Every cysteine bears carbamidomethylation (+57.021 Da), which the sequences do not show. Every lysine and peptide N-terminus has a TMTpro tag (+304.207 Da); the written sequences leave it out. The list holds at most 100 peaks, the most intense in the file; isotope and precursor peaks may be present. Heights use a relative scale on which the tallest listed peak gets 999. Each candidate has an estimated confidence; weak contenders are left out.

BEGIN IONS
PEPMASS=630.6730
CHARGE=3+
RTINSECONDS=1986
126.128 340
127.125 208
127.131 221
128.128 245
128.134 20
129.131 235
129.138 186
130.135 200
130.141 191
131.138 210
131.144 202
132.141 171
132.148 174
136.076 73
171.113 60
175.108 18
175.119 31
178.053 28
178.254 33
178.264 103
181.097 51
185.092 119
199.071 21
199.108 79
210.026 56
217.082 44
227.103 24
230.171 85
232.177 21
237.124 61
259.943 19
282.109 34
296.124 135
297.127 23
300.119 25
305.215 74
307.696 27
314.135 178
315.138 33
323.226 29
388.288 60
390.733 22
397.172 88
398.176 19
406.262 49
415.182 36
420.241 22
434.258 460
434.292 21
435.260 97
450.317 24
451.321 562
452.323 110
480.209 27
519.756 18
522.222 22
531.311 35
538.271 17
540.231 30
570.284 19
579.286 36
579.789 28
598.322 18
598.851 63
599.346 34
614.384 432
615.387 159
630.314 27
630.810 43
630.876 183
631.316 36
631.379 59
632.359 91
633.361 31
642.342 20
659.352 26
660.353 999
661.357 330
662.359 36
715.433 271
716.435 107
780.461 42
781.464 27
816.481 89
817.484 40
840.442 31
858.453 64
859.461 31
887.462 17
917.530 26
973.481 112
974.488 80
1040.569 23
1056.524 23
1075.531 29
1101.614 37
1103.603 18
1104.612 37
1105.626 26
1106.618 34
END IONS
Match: EPEPTDTTTYK
Posterior probability: 99%
Mods: only the fixed ones | Formula: C71[13C]14H134N14[15N]4O29 | Calculated monoisotopic mass: 1888.9915 Da | Cleavages seen: 9 of 10 | Protein: NADH dehydrogenase [ubiquinone] flavoprotein 3, mitochondrial (Ndufv3, Q8BK30) | Location: 58-68
Peaks accounted for: 660.353 b3; 451.321 y1; 434.258 b1; 614.384 y2; 126.128 reporter; 661.357 b3 iso1; 715.433 y3; 128.128 reporter; 129.131 reporter; 127.131 reporter; 131.138 reporter; 127.125 reporter; 131.144 reporter; 130.135 reporter; 130.141 reporter; 129.138 reporter; 314.135 int(PTD); 132.148 reporter; 132.141 reporter; 615.387 y2 iso1; 296.124 int(PTD-H2O); 973.481 b6; 452.323 y1 iso1; 716.435 y3 iso1; 435.260 b1 iso1; 632.359 a3; 816.481 y4; 974.488 b6 iso1; 199.108 int(PT); 305.215 tag ion; 136.076 imm. Y; 858.453 b5; 171.113 int(PT-CO); 181.097 int(PT-H2O); 406.262 a1; 217.082 int(TD); 817.484 y4 iso1; 415.182 int(PTDT); 662.359 b3 iso2; 531.311 b2; 315.138 int(PTD) iso1; 633.361 a3 iso1; 859.461 b5 iso1; 840.442 b5-H2O; 540.231 int(PEPTD); 307.696 y2++; 917.530 y5; 227.103 int(PE); 1056.524 b7-H2O; 297.127 int(PTD-H2O) iso1; 199.071 int(TD-H2O); 434.292 y1-NH3; 128.134 reporter; 642.342 b3-H2O

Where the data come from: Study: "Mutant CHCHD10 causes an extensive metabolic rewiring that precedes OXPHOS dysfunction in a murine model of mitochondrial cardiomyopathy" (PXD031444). The sample under study is from Mus musculus. Experimental condition: material: heart. Enzyme used for proteolysis: trypsin. Instrument: Orbitrap Fusion Lumos (fragmentation by HCD).